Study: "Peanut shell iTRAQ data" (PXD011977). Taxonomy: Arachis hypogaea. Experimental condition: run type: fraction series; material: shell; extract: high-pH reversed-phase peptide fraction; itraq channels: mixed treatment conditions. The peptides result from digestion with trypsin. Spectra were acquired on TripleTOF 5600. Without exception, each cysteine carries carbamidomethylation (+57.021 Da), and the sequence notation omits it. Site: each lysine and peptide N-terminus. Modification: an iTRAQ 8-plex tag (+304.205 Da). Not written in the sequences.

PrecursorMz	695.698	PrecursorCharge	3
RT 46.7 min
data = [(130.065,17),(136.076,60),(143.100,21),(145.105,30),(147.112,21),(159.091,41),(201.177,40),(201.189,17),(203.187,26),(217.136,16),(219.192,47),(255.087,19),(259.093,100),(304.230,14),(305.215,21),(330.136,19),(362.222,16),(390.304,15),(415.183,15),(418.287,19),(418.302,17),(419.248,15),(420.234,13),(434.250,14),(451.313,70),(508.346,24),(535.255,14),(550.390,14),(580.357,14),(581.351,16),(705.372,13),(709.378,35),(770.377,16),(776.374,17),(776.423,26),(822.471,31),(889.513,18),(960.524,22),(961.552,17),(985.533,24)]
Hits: {"DDLGALAMLEDSVK": "99%"}
Calculated mass: 2084.1285 Da; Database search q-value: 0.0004; Precursor neutral mass: 2084.072 Da; Order not fixed by the main ion series: L3-G4, M8-S12
Peaks accounted for: 451.313 y1; 776.423 b5; 960.524 b7; 305.215 cleaved tag; 889.513 b6; 550.390 y2; 535.255 b2; 705.372 b4; 420.234 b1